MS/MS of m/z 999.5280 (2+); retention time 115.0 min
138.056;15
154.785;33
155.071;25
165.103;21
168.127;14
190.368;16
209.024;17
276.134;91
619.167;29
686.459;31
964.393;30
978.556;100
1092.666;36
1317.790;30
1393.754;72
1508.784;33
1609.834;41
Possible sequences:
  FQLTDC[Propionamide]QIYEVLSVIR [90%]
Theoretical neutral mass: 1997.0292 Da
Share of listed intensity explained: 58%
Bond coverage: 6 of 15
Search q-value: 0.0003
Observed mass: 1997.041 Da
Stretches of unproven order: F1-Q2, C6-I8, Y9-E10, V11-R16
Annotated peaks:
138.056;15 = ?
154.785;33 = ?
155.071;25 = ?
165.103;21 = ?
168.127;14 = ?
190.368;16 = ?
209.024;17 = ?
276.134;91 = b2
619.167;29 = ?
686.459;31 = y6
964.393;30 = ?
978.556;100 = y8
1092.666;36 = ?
1317.790;30 = ?
1393.754;72 = y11
1508.784;33 = y12
1609.834;41 = y13

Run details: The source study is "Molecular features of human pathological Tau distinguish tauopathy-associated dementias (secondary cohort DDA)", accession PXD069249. The biological material was derived from Homo sapiens. Experimental condition: material: brain tissue, Brodmann area 39; extract: sarkosyl-insoluble fraction; clinical group: progressive supranuclear palsy. Protein digestion was performed with trypsin. The peptide ions were fragmented by HCD; the mass spectrometer was Q Exactive HF.